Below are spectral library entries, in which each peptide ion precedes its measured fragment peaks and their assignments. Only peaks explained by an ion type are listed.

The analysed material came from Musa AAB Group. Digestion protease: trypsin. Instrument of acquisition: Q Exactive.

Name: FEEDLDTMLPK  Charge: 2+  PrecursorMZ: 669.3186
	102.06/13 <E immonium>
	104.05/6 <M immonium>
	120.08/100 <F immonium>
	129.10/20 <y_1-H2O>
	130.09/2 <y_1-NH3>
	147.11/10 <y_1>
	183.15/1 <internal LP-CO>
	201.12/5 <internal DL-CO>
	211.14/3 <internal LP>
	229.12/2 <internal DL>
	231.10/2 <internal EE-CO>
	241.08/1 <internal EE-H2O>
	244.17/39 <y_2>
	249.12/60 <a_2>
	259.09/2 <internal EE>
	277.12/36 <b_2>
	348.12/2 <internal DTM>
	357.25/9 <y_3>
	406.16/2 <b_3>
	521.18/2 <b_4>
	589.33/6 <y_5>
	704.36/8 <y_6>
	817.44/4 <y_7>
	914.44/2 <y_8-H2O>
	932.47/8 <y_8>
	1043.49/2 <y_9-H2O>
	1061.51/17 <y_9>
	1190.54/2 <y_10>
Reliability: 0.99

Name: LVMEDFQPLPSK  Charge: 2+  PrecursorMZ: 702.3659
	101.07/7 <Q immonium>
	102.06/1 <E immonium>
	104.05/18 <M immonium>
	120.08/7 <F immonium>
	129.10/7 <y_1-H2O>
	147.11/8 <y_1>
	185.16/100 <a_2>
	211.14/3 <internal PL>
	213.16/60 <b_2>
	226.12/2 <internal QP>
	231.12/3 <internal VM>
	234.14/9 <y_2>
	245.08/1 <internal ED>
	263.10/2 <internal DF>
	276.13/3 <internal FQ>
	313.19/5 <y_3-H2O>
	331.20/68 <y_3>
	344.20/3 <b_3>
	376.12/12 <internal MED>
	391.16/4 <internal DFQ>
	444.28/3 <y_4>
	473.24/2 <b_4>
	523.18/2 <internal MEDF>
	541.33/39 <y_5>
	588.26/3 <b_5>
	596.29/1 <y_10²⁺>
	735.34/3 <b_6>
	816.46/9 <y_7>
	863.38/3 <b_7>
	931.48/19 <y_8>
	1042.51/3 <y_9-H2O>
	1060.53/19 <y_9>
	1174.54/1 <y_10-NH3>
	1191.57/35 <y_10>
	1290.62/2 <y_11>
Reliability: 0.99

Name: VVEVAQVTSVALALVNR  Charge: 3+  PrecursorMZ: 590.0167
	157.13/11 <internal AL-CO>
	171.15/49 <a_2>
	175.12/27 <y_1>
	185.13/11 <internal AL>
	199.14/44 <b_2>
	200.10/9 <internal AQ>
	229.12/9 <internal VE>
	328.19/26 <b_3>
	388.23/39 <y_3>
	501.31/58 <y_4>
	572.35/100 <y_5>
	626.35/9 <b_6>
	685.44/39 <y_6>
	725.42/25 <b_7>
	756.47/47 <y_7>
	855.54/13 <y_8>
	1043.62/14 <y_10>
Reliability: 0.99